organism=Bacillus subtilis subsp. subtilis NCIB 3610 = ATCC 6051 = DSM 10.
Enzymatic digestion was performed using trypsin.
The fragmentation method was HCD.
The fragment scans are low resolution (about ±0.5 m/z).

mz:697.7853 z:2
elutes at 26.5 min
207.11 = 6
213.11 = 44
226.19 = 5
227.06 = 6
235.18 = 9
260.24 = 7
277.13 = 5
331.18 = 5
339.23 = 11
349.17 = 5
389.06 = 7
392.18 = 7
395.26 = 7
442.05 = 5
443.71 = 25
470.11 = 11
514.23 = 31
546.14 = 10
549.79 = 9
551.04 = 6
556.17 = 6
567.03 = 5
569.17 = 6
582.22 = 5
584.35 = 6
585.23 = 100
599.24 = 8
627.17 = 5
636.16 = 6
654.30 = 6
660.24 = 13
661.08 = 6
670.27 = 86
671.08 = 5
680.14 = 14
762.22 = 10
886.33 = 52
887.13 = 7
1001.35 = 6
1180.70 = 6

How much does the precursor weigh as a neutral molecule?
Taking the proton mass 1.00728 off the m/z and then multiplying by 2 gives 1393.556 Da.

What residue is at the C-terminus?
R, that is, arginine.

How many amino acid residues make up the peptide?
Peptide length = 11 residues.

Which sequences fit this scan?
(pyro)-QNEDYTDSFHR
Estimated probability: 98%

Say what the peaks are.
* 546.14 = y4
* 331.18 = y5^2
* 762.22 = y6
* 585.23 = y9^2
* 226.19 = b2
* 470.11 = b4

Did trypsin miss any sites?
The peptide contains none.

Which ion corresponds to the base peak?
m/z 585.23 is y9^2: the last 9 residues (EDYTDSFHR), charge 2+.

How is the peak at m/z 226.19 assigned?
Ion b2 is the peak at m/z 226.19: the first 2 residues (QN), charge 1+.

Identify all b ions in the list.
b2 and b4.